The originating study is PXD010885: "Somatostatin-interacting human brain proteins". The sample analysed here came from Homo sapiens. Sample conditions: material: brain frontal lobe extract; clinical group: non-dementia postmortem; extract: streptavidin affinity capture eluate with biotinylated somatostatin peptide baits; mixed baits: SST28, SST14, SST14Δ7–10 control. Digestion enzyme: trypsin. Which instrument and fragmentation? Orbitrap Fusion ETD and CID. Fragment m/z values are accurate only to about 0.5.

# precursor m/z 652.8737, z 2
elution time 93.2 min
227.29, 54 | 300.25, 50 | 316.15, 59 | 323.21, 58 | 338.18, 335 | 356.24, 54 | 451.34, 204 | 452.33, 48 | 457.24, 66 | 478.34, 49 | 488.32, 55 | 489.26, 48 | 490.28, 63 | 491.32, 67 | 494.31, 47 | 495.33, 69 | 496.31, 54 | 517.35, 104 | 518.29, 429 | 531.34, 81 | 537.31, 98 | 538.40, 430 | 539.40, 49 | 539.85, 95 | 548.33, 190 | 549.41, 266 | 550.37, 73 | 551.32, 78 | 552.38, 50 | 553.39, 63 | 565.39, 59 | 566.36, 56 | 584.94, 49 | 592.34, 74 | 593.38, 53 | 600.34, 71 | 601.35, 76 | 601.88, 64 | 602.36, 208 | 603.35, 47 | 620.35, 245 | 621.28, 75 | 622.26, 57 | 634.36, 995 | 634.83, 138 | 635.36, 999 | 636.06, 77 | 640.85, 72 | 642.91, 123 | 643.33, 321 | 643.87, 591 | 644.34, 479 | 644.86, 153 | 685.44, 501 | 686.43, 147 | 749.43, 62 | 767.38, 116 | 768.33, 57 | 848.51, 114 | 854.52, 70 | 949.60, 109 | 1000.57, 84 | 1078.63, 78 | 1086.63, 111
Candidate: LIETYFSK[iTRAQ8plex] (firm)
Mods: an iTRAQ 8-plex tag on K8
Chemical formula: C55[13C]7H97N12[15N]O17
Monoisotopic mass: 1303.7331 Da
Precursor mass error: -0.2 ppm
Matched intensity: 39%
Bonds covered: 6 of 7
Protein match: Myelin proteolipid protein (PLP1, P60201)
Protein's organism: Homo sapiens
Peak annotations: 451.34 y1, 538.40 y2, 685.44 y3, 848.51 y4, 949.60 y5, 1078.63 y6, 539.85 y6^2, 227.29 b2, 356.24 b3, 457.24 b4, 620.35 b5, 767.38 b6, 854.52 b7, 338.18 b3-H2O, 602.36 b5-H2O, 749.43 b6-H2O, 592.34 a5, 643.87 p-H2O^2, 452.33 y1 isotope, 539.40 y2 isotope, 603.35 b5-H2O isotope, 621.28 b5 isotope, 686.43 y3 isotope, 768.33 b6 isotope